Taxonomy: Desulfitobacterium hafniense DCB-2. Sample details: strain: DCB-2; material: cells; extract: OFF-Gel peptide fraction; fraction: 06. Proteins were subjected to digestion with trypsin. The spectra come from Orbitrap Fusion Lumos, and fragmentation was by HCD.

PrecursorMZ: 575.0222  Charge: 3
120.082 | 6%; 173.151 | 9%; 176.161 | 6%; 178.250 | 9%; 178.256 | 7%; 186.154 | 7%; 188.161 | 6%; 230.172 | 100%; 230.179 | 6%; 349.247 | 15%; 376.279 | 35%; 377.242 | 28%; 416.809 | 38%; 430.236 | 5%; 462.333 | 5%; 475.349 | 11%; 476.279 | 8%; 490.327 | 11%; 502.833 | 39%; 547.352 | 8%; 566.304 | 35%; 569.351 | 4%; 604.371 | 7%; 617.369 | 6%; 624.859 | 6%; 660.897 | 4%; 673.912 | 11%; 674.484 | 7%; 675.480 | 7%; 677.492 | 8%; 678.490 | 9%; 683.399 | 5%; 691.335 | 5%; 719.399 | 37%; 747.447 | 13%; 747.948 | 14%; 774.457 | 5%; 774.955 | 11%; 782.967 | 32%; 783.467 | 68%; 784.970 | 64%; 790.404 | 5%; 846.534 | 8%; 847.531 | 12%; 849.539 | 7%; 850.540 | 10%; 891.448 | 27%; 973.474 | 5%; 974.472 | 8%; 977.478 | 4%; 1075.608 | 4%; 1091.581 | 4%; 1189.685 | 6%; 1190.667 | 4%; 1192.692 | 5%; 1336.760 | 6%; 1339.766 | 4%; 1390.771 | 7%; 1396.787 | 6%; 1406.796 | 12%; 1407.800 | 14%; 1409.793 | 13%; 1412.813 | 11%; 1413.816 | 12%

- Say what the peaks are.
  120.082 F immonium; 230.172 intact tag; 349.247 a1; 376.279 y1; 377.242 b1; 416.809 y3 2+; 462.333 a2; 475.349 y2; 490.327 b2; 502.833 y5 2+; 569.351 precursor-NH3 3+; 604.371 b3; 617.369 y7 2+; 624.859 b7 2+; 673.912 y8 2+; 719.399 b4; 891.448 b6

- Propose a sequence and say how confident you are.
  [TMT6plex]-FLNDGDK[TMT6plex]VK[TMT6plex]
Certainty: secure